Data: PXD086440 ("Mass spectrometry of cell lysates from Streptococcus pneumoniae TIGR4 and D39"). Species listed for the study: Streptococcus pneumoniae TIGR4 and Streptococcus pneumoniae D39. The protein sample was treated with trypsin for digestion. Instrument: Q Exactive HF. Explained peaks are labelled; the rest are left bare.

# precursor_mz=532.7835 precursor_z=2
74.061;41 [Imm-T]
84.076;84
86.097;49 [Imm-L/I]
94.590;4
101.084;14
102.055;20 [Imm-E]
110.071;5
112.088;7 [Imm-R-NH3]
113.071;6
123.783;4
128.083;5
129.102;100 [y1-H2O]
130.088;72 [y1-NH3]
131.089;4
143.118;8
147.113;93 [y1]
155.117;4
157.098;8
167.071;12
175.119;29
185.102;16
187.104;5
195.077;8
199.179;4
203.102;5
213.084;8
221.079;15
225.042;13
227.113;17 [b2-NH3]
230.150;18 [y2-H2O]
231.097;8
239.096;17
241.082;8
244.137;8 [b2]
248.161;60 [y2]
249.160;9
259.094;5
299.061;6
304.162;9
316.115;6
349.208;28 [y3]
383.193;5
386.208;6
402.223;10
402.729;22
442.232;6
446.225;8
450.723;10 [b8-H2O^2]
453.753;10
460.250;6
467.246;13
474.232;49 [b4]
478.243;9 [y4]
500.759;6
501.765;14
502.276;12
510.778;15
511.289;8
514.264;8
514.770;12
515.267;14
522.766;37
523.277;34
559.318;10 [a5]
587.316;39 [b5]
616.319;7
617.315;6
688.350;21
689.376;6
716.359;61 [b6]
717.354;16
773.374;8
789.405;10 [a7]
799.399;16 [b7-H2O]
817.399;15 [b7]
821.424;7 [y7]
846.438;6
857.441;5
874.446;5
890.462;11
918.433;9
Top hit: SRTEIETTK
Reliability: very high
Calculated monoisotopic mass: 1063.5510 Da
Backbone bonds with an ion: 6 of 8
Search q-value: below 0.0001
From protein: DNA gyrase subunit A (gyrA, P72524)
Taxon: Streptococcus pneumoniae